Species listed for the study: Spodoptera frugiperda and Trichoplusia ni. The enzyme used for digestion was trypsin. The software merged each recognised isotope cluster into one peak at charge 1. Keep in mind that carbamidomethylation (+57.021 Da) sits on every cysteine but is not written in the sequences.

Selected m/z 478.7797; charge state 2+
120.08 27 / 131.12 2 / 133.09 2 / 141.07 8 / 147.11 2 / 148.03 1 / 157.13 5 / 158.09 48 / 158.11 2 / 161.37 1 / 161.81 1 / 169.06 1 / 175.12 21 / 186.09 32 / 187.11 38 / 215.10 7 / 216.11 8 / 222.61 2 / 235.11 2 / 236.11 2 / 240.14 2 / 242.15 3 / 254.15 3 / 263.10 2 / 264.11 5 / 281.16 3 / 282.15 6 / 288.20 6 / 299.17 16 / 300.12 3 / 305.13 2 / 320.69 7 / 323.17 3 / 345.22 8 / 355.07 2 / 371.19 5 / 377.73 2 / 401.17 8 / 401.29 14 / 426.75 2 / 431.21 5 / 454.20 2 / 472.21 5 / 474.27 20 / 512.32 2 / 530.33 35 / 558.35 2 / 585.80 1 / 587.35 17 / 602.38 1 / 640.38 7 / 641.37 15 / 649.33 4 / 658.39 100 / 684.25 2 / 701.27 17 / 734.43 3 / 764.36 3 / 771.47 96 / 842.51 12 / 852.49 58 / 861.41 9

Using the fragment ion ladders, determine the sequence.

The neutral mass calculated from the precursor m/z 478.7797 and charge 2+ is 955.545 Da.

The y ladder begins at 19.018 (water plus a proton) and is read from the C-terminus:
y1 175.12: +156.10 = R
y2 288.20: +113.08 = L/I
y3 401.29: +113.09 = L/I
y4 530.33: +129.04 = E
y5 658.39: +128.06 = Q
y6 771.47: +113.08 = L/I
y7 842.51: +71.04 = A
From the end of the y ladder to the whole peptide (MH+): 114.04 = N

We read the b series from the N-terminus, starting from a proton (1.007):
b2 186.09: +185.08 = possibly A + N, or G + Q (order not shown)
b3 299.17: +113.08 = L/I

The matching peptide is NALQELLR; 955.545 Da is its calculated mass. The ladders do not distinguish L from I.

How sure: 0.99
Fragment ions:
158.09	a2
169.06	b2-NH3
175.12	y1
186.09	b2
242.15	int(LQ)
281.16	b3-H2O
282.15	b3-NH3
288.20	y2
299.17	b3
320.69	y5-H2O(2+)
371.19	int(LQE)
377.73	y6-NH3(2+)
401.29	y3
512.32	y4-H2O
530.33	y4
640.38	y5-H2O
641.37	y5-NH3
658.39	y5
771.47	y6
842.51	y7